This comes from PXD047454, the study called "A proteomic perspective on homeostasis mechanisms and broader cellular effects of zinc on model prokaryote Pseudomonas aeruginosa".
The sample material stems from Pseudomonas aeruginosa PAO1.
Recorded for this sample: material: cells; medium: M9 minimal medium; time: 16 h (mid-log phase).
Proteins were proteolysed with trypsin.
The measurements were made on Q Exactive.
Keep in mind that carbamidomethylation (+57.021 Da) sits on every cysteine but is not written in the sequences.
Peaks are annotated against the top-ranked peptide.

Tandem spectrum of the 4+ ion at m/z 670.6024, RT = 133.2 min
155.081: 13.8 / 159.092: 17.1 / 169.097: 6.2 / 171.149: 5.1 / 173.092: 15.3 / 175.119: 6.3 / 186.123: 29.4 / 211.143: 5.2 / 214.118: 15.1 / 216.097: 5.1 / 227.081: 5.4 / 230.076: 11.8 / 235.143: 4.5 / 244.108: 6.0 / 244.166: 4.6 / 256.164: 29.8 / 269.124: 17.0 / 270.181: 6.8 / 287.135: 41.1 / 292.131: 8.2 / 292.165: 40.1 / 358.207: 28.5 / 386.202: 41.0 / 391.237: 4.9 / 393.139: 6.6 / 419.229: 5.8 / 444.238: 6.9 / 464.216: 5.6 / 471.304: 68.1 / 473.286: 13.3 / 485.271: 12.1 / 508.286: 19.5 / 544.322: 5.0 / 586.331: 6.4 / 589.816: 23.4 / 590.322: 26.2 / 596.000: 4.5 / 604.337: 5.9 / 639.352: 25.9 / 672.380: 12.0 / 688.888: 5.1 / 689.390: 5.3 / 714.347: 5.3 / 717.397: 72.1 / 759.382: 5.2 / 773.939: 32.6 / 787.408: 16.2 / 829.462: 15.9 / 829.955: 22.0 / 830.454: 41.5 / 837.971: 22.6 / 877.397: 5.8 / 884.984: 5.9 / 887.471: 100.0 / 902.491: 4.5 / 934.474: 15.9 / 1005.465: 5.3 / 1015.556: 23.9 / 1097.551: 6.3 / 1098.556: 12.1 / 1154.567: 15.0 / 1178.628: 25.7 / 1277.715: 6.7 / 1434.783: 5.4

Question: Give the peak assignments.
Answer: 887.471: y8, 717.397: y13(2+), 471.304: y4, 830.454: y7, 287.135: b3, 386.202: b4, 292.165: internal YK, 773.939: y14(2+), 256.164: internal GVV, 186.123: internal KG, 358.207: a4, 590.322: y10(2+) iso1, 639.352: y11(2+), 1178.628: y10, 1015.556: y9, 589.816: y10(2+), 837.971: y15(2+), 508.286: y9(2+), 269.124: b3-H2O, 829.462: y15-NH3(2+), 173.092: b2, 214.118: internal NV, 155.081: b2-H2O, 485.271: b5, 230.076: internal DN, 292.131: internal YQ, 444.238: y8(2+), 270.181: internal LGV, 393.139: internal DNY, 586.331: y5, 419.229: internal GVVY, 877.397: b8, 689.390: y12(2+) iso1, 714.347: b7, 1005.465: b9, 688.888: y12(2+), 216.097: internal TN, 244.166: y2

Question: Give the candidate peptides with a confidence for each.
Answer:
  ATNVVDNYQQLGVVYKGPFDARPK [0.99]